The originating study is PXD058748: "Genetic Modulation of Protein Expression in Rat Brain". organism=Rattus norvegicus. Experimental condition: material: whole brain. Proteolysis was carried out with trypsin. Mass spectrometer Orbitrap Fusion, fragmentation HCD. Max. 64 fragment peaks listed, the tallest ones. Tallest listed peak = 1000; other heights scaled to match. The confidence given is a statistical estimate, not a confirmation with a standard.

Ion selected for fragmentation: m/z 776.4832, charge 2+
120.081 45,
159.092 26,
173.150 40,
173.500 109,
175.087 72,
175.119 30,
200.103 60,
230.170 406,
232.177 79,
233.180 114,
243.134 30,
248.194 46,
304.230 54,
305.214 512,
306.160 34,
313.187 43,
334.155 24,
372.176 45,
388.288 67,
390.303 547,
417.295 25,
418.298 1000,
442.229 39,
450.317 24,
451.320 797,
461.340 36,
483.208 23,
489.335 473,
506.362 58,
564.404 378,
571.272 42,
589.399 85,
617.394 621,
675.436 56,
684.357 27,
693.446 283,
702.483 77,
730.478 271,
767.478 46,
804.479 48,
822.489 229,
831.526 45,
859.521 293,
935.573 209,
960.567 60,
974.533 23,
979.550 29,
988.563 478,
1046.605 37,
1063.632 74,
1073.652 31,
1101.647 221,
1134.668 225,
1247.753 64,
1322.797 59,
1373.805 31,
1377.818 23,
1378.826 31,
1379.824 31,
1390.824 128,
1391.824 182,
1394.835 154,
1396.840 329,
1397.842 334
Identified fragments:
mz,ion
451.320,y1 +K(tmtpro)
564.404,y2 +I
693.446,y3 +E
822.489,y4 +E
935.573,y5 +L
1063.632,y6 +Q
1134.668,y7 +A
418.298,b1 +(tmtpro)-I
489.335,b2 +A
617.394,b3 +Q
730.478,b4 +L
859.521,b5 +E
988.563,b6 +E
1101.647,b7 +I
675.436,y3-H2O
804.479,y4-H2O
1046.605,y6-NH3
390.303,a1
461.340,a2
589.399,a3
702.483,a4
831.526,a5
960.567,a6
1073.652,a7
767.478,precursor-H2O^2+
200.103,int(AQ)
243.134,int(LE)
313.187,int(AQL)
372.176,int(LEE)
442.229,int(AQLE)
305.214,intact tag
ID: (tmtpro)-IAQLEEIK(tmtpro) (secure)
Elemental formula: C58[13C]14H124N12[15N]4O20
Error: -0.7 ppm
Bonds covered: 7 of 7
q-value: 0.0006
Taxon: Rattus norvegicus
Neutral mass: 1550.952 Da